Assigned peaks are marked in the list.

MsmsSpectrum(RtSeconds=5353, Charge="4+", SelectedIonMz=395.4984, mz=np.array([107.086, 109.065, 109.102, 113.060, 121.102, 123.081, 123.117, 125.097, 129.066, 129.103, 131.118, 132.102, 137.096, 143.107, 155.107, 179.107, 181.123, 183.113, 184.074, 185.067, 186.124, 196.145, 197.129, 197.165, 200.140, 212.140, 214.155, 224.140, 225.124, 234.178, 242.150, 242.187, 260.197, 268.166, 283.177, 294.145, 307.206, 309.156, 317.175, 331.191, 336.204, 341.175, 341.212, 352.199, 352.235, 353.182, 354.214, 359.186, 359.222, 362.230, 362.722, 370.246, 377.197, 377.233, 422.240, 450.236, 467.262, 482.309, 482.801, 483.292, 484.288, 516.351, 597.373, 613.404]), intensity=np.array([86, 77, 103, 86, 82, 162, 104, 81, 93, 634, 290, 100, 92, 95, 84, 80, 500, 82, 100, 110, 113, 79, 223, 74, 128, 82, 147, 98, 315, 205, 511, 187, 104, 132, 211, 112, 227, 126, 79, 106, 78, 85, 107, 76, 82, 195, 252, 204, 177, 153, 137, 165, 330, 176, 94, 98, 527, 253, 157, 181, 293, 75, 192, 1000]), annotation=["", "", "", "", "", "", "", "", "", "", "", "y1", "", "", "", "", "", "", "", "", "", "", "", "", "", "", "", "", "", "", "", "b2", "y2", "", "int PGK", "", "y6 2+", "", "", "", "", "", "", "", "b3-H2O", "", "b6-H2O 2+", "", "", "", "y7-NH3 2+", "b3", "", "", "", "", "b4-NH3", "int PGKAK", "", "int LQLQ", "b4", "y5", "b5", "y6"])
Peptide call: KLQNLQLQPGKAKL (prob. 0.99)
Modifications: none
Formula: C71H127N21O19
Theoretical neutral mass: 1577.9617 Da
Precursor error: +1.8 ppm
Share of listed intensity explained: 35%
Cleavages seen: 8 of 13
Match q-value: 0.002
Source protein: Sterol carrier protein 2 (Scp2, P32020)
Protein positions: 534-547
Measured neutral mass: 1577.964 Da

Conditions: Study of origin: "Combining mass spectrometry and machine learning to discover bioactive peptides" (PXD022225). Organism: Mus musculus. Peptidome map of seven metabolically active mouse tissues (liver, muscle, ileum, brain, pancreas, epididymal and subcutaneous fat) from four diabetes-research mouse groups: leptin receptor-deficient db/db versus db/+ on C57BL/KS, and C57BL/6J on low-fat versus high-fat diet, with 12 animals per group. The data were used to train a machine learning model that ranks candidate bioactive peptides, some of which were then tested for function. Recorded for this sample: material: liver; strain: C57BL/KS; genotype: Lepr db/+; health: lean control; time: age 15 weeks. Undigested sample; no protease applied. For these spectra the fragmentation method was HCD.